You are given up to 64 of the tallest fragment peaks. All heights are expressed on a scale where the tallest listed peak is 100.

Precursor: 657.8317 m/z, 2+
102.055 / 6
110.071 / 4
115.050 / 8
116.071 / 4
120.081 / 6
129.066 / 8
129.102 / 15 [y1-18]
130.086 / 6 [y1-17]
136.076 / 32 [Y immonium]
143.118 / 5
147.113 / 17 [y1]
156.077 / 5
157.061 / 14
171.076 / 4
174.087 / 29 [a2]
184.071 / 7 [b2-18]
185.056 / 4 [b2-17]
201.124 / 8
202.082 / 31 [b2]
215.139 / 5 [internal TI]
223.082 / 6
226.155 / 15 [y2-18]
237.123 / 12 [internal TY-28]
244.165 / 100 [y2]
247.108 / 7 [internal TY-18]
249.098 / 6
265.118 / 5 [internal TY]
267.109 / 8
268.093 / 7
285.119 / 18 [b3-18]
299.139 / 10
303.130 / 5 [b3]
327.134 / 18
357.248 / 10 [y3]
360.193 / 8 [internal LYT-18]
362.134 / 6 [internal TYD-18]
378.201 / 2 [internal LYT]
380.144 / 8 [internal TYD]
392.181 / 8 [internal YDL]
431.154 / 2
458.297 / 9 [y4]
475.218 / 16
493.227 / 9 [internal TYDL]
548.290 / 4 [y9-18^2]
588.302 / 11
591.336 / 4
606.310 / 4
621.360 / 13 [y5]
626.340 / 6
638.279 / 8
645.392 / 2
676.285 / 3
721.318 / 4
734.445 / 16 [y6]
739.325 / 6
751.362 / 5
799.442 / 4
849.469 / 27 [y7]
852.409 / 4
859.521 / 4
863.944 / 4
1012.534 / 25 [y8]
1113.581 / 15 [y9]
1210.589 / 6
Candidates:
1. NSTYDLYTIPK (confidence 99%)
PTMs: none
Calculated monoisotopic mass: 1313.6503 Da
Error: -1.1 ppm
Bonds covered: 9 of 10
Protein match: Coatomer subunit alpha (COPA, P53621)
Residues: 388-398
Protein's organism: Homo sapiens
Residues whose order the peaks leave open: N1-S2

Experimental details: Sample organism: Homo sapiens. Experimental condition: method: Q Exactive, LC-MS/MS. Fragmented by HCD.